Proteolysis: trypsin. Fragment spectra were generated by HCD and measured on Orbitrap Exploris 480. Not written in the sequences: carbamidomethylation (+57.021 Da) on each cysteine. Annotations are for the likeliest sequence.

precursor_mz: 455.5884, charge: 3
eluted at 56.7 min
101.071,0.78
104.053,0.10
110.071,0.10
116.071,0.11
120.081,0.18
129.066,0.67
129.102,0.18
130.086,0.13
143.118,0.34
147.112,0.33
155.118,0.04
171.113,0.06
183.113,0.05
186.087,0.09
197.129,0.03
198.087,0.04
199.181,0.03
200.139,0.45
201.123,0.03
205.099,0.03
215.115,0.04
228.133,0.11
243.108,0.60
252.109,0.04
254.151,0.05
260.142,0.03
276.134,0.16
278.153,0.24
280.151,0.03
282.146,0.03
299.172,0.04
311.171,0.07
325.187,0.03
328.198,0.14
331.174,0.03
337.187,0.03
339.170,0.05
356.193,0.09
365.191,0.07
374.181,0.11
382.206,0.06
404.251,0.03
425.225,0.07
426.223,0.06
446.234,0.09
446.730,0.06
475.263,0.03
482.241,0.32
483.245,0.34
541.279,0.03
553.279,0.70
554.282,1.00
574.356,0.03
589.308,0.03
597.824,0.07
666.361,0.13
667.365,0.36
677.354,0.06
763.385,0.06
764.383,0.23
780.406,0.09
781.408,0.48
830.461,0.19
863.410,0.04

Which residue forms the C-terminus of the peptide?
Lysine, symbol K.

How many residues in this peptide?
It has 13 residues.

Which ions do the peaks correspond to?
y1 +K: 147.112
y4 +SGL: 404.251
y5^2 +D: 260.142
y8 +PLT: 830.461
y10^2 +NH: 541.279
y11^2 +L: 597.824
b2 +GL: 171.113
b11^2: 553.279
y1-H2O: 129.102
y1-NH3: 130.086
y9-H2O^2: 475.263
y11-NH3^2: 589.308
a2: 143.118
internal-LNH: 365.191
immonium H: 110.071

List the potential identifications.
  GLLNHPLTDSGLK (almost certain, 99%)